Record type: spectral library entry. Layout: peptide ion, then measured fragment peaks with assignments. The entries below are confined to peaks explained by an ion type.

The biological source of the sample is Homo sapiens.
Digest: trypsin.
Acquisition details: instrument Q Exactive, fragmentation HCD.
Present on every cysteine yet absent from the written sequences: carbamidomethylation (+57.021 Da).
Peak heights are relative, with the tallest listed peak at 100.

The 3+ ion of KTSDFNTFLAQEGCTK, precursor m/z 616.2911
129.102   100 [y1-H2O]
130.086   25 [y1-NH3]
133.043   17 [C(cam) immonium]
147.113   42 [y1]
159.092   12 [b3++]
248.161   21 [y2]
317.183   16 [b3]
408.191   14 [y3]
432.216   12 [b4]
465.212   48 [y4]
579.275   14 [b5]
594.252   39 [y5]
693.314   16 [b6]
705.286   31 [y6-NH3]
722.310   21 [y6]
776.356   27 [b7-H2O]
793.350   53 [y7]
906.441   38 [y8]
941.436   21 [b8]
Est. probability: 0.99